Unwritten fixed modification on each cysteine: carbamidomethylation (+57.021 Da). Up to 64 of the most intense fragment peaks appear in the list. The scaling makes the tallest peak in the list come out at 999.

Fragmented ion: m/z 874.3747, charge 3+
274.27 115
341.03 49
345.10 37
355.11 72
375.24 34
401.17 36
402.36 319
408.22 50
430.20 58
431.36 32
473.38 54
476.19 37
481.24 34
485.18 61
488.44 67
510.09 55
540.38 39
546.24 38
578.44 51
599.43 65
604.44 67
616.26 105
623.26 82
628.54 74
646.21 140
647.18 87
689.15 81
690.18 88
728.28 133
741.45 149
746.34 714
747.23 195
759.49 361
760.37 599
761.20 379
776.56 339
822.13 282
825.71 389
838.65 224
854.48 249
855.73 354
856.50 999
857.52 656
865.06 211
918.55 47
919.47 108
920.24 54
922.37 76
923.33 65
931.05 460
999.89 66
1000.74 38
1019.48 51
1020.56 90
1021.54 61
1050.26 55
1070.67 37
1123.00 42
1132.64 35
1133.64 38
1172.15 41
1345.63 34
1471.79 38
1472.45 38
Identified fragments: {"y4+": 375.24, "y13++": 689.15, "y18++": 931.05, "y20++ +TH": 1050.26, "b3+ +YDE": 408.22, "b6+ +ITH": 759.49, "b7+ +P": 856.50, "b13+": 1472.45, "b20++": 1123.00, "b6-H2O+": 741.45, "b13-H2O++ or b13-NH3++": 728.28, "b7+ isotope": 857.52}
Peptide matches:
* YDEITHPPSTTDDENGDKNDNGGK selected as M+2, 0.60
* YDEITHPPSTTDDEN[+0.9840]GDKNDNGGK selected as M+1, 0.15
* YDEITHPPSTTDDENGDKNDN[+0.9840]GGK selected as M+1, 0.10
The extra dalton could be deamidation or an isotope peak.
From protein: SWI/SNF complex subunit SWI3 (SWI3, P32591); Location: 464-487; Species: Saccharomyces cerevisiae; Precursor neutral mass: 2620.102 Da (M+2 peak)

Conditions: Organism: Saccharomyces cerevisiae. The study asks whether the histone H3K4 methyltransferase complex SET1C/COMPASS interacts with and methylates the SWI/SNF remodeler subunit Snf2 in vivo. GFP-tagged Snf2 was affinity-purified with GFP nanobodies from wild-type and set1 deletion yeast strains (three biological replicates each, plus untagged controls), and co-purifying proteins and modifications were identified by LC-MS/MS. The sample: material: Snf2-GFP affinity purification; extract: GFP nanobody pull-down, in-gel trypsin digest. The digest was prepared with trypsin. Analysis was carried out on Orbitrap Fusion. Low-resolution MS/MS; allow 0.5 m/z on fragment masses.